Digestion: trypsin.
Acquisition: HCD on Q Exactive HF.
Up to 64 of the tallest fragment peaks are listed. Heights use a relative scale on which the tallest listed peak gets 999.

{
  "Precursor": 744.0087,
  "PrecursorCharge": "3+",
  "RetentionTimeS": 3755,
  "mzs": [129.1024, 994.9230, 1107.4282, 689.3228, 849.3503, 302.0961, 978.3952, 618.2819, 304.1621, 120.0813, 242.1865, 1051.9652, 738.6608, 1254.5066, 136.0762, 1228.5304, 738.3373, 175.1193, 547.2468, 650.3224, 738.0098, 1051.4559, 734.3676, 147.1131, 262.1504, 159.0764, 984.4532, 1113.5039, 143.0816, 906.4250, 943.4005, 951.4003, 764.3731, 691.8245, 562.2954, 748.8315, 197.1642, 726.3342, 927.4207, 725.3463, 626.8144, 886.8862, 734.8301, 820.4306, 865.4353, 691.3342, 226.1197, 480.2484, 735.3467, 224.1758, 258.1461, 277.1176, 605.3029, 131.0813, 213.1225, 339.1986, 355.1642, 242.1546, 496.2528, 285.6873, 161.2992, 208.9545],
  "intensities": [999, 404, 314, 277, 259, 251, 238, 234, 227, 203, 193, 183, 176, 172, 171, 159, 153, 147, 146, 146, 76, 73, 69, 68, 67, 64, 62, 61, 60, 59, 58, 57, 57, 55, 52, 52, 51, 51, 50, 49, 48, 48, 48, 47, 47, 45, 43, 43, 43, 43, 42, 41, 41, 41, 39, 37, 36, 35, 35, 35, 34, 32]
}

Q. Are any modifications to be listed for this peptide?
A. Modified: yes (carbamidomethylation on C12).

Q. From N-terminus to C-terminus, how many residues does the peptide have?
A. 18 residues long.

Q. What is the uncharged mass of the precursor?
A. By the relation M = (m/z − 1.00728) × 3, M is 2229.004 Da.

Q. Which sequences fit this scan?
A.
1. KLSEFENKFEEC[Carbamidomethyl]AANEER, probability 0.99

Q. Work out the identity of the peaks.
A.
120.08: imm(F)
143.08: internal AA
175.12: y1
224.18: b2-18
242.19: b2
277.12: internal EF
304.16: y2
480.25: b8-17^2
547.25: y4
562.30: b9^2
618.28: y5
626.81: b10^2
689.32: y6
691.33: b11^2
734.37: b6
738.01: precursor-18^3
738.34: precursor-17^3
748.83: y12^2
849.35: y7
886.89: y14^2
951.40: y15^2
978.40: y8
994.92: y16^2
1051.46: y17^2
1107.43: y9
1254.51: y10

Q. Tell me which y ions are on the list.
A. y1, y2, y4, y5, y6, y7, y8, y9, y10, y12, y14, y15, y16 and y17.